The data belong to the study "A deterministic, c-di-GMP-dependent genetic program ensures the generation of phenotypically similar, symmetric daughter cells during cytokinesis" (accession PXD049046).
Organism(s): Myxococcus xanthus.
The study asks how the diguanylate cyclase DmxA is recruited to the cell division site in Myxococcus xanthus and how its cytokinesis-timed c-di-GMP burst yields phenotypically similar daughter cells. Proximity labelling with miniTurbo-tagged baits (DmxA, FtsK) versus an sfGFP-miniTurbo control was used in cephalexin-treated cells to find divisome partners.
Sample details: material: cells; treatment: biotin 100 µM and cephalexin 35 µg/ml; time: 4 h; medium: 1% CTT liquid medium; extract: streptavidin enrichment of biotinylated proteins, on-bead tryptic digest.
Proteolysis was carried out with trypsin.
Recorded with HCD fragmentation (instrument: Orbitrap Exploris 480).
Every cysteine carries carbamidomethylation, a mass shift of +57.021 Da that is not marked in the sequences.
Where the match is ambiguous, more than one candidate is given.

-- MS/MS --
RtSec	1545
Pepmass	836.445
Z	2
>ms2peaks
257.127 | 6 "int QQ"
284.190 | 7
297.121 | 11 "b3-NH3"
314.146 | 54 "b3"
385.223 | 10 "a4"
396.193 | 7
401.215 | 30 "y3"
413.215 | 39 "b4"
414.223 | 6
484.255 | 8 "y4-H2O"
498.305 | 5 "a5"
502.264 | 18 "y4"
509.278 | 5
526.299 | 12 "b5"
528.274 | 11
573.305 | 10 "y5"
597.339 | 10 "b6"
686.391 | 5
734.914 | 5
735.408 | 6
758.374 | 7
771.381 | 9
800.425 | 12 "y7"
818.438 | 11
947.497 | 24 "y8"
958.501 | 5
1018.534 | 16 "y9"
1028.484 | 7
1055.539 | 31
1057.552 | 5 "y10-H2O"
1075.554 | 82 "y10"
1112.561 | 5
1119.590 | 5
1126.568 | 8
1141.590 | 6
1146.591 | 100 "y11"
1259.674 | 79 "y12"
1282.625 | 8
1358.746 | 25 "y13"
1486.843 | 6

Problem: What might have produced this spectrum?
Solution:
1. GQQVIAGAFNLATPER (prob. 99%)

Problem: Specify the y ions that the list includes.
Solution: y3, y4, y5, y7, y8, y9, y10, y11, y12 and y13.

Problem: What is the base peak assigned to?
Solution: m/z 1146.591: y11, the last 11 residues (AGAFNLATPER), charge 1+.

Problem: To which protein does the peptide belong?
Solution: GNAT family N-acetyltransferase (BHS09_01540, A0AAF1D817), residues 273 to 288 (other genes whose proteins hold it: 1).

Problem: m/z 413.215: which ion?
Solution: At m/z 413.215 the ion is b4, which denotes the first 4 residues (GQQV), charge 1+.